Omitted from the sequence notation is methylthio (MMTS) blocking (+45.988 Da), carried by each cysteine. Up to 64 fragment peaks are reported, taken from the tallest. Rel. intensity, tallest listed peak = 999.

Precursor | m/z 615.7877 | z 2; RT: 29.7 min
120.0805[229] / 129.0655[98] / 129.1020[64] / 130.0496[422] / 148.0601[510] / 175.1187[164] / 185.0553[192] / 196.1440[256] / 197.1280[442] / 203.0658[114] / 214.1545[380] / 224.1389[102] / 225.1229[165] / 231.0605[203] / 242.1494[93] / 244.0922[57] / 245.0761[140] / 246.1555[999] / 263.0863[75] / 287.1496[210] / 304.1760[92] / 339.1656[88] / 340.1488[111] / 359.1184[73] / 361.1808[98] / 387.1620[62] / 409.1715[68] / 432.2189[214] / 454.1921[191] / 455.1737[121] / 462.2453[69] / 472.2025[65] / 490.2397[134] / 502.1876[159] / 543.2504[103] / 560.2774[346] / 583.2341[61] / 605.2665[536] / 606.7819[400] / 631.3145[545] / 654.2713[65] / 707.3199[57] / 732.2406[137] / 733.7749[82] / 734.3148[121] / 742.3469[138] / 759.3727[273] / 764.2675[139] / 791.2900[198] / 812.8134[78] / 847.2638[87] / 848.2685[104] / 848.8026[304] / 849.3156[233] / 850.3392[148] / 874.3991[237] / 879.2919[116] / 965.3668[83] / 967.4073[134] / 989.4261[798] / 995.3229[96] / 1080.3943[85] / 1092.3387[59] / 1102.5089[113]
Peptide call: QLDDQAQADAR, 99%
Molecular formula: C48H79N17O21; Calculated mass: 1229.5636 Da; Error: -2.3 ppm; Backbone bonds with an ion: 10 of 10; Organism: Marchantia polymorpha; Observed mass: 1229.561 Da
Ion assignments:
ion	m/z
y1	175.1187
internal DD-28	203.0658
a2	214.1545
b2-18	224.1389
b2-17	225.1229
internal DD	231.0605
b2	242.1494
internal DQ	244.0922
y2	246.1555
b3-18	339.1656
b3-17	340.1488
internal DDQ	359.1184
y3	361.1808
y4	432.2189
b4-18	454.1921
b4-17	455.1737
b4	472.2025
y5-17	543.2504
y5	560.2774
b5-17	583.2341
p-18^2	606.7819
y6	631.3145
b6-17	654.2713
y7-17	742.3469
y7	759.3727
y8	874.3991
b9-18	967.4073
y9	989.4261
y10	1102.5089
Probable second peptide in the scan: FRGEDEDDDDRDDDE, charge 3, m/z 614.89; its peaks: y1 148.0601, y2 263.0863, b2 304.1760, b4 490.2397, b5 605.2665, y6 764.2675, y7 879.2919

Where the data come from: The specimen is from Marchantia polymorpha. The peptides come from proteins digested with trypsin. MS/MS on Orbitrap Exploris 480, fragmentation by HCD.